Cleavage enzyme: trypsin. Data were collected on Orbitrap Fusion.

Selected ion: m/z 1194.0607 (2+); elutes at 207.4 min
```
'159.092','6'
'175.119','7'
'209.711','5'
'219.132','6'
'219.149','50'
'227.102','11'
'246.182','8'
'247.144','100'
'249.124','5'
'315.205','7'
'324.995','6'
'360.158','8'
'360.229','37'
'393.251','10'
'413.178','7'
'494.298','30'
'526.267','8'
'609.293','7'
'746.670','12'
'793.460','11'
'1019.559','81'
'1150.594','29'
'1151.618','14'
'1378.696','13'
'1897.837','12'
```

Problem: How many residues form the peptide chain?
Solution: Peptide length = 19 residues.

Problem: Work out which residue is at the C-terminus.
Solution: K = lysine.

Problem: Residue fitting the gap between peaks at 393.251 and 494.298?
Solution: A residue mass of 101.048, that of threonine (T), matches the observed gap of 101.047.

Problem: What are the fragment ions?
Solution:
159.092 → Imm-W
219.149 → a2
227.102 → int(PE)
246.182 → y2
247.144 → b2
249.124 → int(TF)
360.158 → int(IMD)
360.229 → b3
393.251 → y3
494.298 → y4
526.267 → int(PEWL)
793.460 → y6
1019.559 → y8
1150.594 → y9
1378.696 → y11

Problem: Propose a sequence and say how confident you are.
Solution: VFIMDNC(+57.02)EDLMPEWLTFVK
Estimated probability: 0.99
Competing matches: none close

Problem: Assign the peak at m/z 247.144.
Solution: The peak at m/z 247.144 belongs to b2, i.e. the first 2 residues (VF), charge 1+.